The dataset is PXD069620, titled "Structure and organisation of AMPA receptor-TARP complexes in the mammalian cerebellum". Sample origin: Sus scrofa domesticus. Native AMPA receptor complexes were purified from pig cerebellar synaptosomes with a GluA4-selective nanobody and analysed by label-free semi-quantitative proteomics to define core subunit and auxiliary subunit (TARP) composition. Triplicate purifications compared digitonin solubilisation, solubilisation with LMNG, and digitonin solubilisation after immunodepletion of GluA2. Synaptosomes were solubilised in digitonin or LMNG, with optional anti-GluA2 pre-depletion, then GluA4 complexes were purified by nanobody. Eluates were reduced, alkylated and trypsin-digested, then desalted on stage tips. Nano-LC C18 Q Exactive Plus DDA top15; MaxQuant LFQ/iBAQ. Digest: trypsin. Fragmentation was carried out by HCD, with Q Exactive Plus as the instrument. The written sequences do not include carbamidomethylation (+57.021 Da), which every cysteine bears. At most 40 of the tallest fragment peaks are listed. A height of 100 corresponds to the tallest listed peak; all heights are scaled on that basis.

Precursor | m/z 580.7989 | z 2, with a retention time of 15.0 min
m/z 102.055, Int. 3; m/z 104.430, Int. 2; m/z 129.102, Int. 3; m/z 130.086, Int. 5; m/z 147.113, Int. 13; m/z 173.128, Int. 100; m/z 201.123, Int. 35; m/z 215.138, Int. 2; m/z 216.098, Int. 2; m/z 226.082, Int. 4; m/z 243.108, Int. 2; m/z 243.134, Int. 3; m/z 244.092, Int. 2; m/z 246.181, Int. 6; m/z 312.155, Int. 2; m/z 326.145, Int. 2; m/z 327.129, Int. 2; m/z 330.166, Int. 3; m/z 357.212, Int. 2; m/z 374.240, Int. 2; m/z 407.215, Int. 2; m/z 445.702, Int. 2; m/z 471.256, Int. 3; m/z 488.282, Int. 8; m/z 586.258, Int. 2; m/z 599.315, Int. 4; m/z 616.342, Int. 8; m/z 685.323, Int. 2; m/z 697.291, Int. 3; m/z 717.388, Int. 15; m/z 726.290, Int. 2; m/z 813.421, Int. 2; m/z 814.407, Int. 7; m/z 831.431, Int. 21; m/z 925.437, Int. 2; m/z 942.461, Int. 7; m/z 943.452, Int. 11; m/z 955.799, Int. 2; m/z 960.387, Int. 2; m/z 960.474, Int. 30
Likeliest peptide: SLENTQNQVK
Estimated probability: 99%
Not ruled out: none found
Calculated monoisotopic mass: 1159.5833 Da; Error: -0.1 ppm; Share of listed intensity explained: 94%; Bond coverage: 8 of 9; Neutral mass: 1159.583 Da; Order not shown by the fragments: S1-L2
Interpreted peaks:
147.11,y1
246.18,y2
374.24,y3
488.28,y4
616.34,y5
717.39,y6
831.43,y7
960.47,y8
201.12,b2
330.17,b3
129.10,y1-H2O
130.09,y1-NH3
357.21,y3-NH3
471.26,y4-NH3
599.32,y5-NH3
813.42,y7-H2O
814.41,y7-NH3
407.22,y7-H2O^2
942.46,y8-H2O
943.45,y8-NH3
312.16,b3-H2O
173.13,a2
215.14,internal LE-CO
216.10,internal NT
226.08,internal EN-H2O
243.11,internal QN
243.13,internal LE
244.09,internal EN
102.06,Imm-E